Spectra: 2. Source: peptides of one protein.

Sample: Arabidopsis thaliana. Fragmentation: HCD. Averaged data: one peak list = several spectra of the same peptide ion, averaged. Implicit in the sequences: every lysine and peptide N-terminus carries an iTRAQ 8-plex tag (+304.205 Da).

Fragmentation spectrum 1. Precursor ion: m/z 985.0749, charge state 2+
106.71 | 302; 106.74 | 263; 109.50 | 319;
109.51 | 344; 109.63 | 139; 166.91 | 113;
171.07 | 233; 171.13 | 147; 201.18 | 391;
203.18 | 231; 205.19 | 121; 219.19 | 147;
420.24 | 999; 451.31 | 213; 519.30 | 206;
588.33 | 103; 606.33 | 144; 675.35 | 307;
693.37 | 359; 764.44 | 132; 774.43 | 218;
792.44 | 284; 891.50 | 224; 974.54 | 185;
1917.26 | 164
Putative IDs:
  DVSSVVTIGQEVK | 99%
Annotation:
y1 451.31
b1 420.24
b2 519.30
b3 606.33
b4 693.37
b5 792.44
b6 891.50
b3-H2O 588.33
b4-H2O 675.35
b5-H2O 774.43
b7-H2O 974.54
a5 764.44

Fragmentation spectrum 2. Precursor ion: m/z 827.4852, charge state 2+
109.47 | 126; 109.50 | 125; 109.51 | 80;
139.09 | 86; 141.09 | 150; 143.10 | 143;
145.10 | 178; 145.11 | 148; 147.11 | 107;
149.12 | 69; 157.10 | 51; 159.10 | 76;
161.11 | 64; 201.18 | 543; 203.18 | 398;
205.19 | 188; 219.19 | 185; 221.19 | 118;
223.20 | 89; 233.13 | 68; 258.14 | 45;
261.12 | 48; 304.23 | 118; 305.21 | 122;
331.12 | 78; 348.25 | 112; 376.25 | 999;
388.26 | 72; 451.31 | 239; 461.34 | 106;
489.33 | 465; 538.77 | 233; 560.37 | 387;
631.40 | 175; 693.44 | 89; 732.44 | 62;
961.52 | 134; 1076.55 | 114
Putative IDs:
  ALAATGGDLEK | 99%
Annotation:
y1 451.31
y3 693.44
b1 376.25
b2 489.33
b3 560.37
b4 631.40
b5 732.44
b8 961.52
a1 348.25
a2 461.34
int. TGGD 331.12
cleaved tag 305.21

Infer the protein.
Polyprotein of EF-Ts, chloroplastic (PETs, Q9SZD6).

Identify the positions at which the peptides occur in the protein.
DVSSVVTIGQEVK (175-187), ALAATGGDLEK (779-789).

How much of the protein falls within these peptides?
The peptides include 24 of the 953 residues of the protein (3%).